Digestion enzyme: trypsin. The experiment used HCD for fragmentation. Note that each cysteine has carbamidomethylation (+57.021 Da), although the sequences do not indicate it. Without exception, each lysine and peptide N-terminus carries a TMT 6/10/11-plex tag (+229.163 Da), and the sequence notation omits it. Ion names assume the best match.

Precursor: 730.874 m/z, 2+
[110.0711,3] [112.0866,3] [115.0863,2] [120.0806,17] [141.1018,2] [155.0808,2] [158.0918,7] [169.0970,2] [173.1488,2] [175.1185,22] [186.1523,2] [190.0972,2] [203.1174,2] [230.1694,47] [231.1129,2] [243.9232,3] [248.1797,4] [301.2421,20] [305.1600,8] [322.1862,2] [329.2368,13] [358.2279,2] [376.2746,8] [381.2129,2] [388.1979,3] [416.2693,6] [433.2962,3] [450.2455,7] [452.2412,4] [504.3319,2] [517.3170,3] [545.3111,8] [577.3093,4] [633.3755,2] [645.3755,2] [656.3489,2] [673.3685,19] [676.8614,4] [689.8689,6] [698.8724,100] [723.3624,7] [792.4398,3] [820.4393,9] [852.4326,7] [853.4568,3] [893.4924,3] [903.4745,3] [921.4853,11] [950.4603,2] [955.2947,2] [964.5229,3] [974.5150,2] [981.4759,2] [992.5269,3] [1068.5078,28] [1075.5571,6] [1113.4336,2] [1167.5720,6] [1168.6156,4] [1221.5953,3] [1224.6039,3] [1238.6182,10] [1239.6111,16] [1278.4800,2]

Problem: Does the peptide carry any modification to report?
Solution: Yes, list oxidation on M8.

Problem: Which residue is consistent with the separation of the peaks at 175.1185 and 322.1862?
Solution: The gap amounts to 147.0677; the matching residue is phenylalanine (F) at residue mass 147.0684.

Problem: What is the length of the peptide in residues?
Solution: The peptide is 10 residues long.

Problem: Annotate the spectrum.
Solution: y1 (175.1185) | y2 (322.1862) | b1 (329.2368) | b2 (416.2693) | b3 (545.3111) | b4 (673.3685) | b5 (820.4393) | b6 (921.4853) | b7 (992.5269) | y1-NH3 (158.0918) | y2-NH3 (305.1600) | y5-CH4SO (577.3093) | y7-CH4SO (852.4326) | y8-CH4SO (981.4759) | y9-CH4SO (1068.5078) | b4-NH3 (656.3489) | b6-H2O (903.4745) | b7-H2O (974.5150) | b8-CH4SO (1075.5571) | a1 (301.2421) | a3 (517.3170) | a4 (645.3755) | a5 (792.4398) | a6 (893.4924) | a7 (964.5229) | p-CH4SO^2+ (698.8724) | immonium R-NH3 (112.0866) | immonium F (120.0806) | cleaved tag (230.1694)

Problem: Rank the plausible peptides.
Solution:
- VSEQFTAM(+15.99)FR, 0.99

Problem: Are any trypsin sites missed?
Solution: No site was missed.

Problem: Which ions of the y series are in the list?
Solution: y1 and y2.